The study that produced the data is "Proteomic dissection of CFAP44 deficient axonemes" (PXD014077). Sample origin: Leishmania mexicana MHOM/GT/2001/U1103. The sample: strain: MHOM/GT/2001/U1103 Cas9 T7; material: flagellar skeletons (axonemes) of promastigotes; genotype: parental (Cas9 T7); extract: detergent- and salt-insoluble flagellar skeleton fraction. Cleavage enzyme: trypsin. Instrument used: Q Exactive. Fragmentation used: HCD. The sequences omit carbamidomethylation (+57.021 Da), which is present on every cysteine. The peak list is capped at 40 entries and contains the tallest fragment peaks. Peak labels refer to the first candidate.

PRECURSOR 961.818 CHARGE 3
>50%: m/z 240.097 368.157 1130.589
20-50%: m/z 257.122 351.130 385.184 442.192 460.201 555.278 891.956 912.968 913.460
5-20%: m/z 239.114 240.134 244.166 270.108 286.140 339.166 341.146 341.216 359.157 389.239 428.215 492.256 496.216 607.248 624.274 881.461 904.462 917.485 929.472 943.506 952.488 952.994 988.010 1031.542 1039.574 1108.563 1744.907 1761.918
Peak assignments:
* 1761.92 = y18
* 881.46 = y18(2+)
* 952.49 = y20(2+) +AA
* 988.01 = y21(2+) +A
* 1031.54 = y22(2+) +S
* 1130.59 = y24(2+) +PT
* 240.10 = b2 +[Gln->pyro-Glu]-QQ
* 368.16 = b3 +Q
* 496.22 = b4 +Q
* 624.27 = b5 +Q
* 1744.91 = y18-17
* 943.51 = y20-18(2+)
* 351.13 = b3-17
* 607.25 = b5-17
* 240.13 = AAP internal
* 257.12 = QQ internal
* 286.14 = PTS internal
* 385.18 = QQQ internal
* 428.22 = PTSAA internal
Sequence: [Gln->pyro-Glu]-QQQQQPTSAAAPASAATSTTAIAAGPYRR
Certainty: 0.90
Modifications: cyclisation to pyroglutamate on the N-terminus | Molecular formula: C121H195N39O43 | Cleavages seen: 8 of 28 | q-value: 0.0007 | Protein's organism: Leishmania mexicana | Order taken from the database: Q1-Q2, P6-T7, P12-R29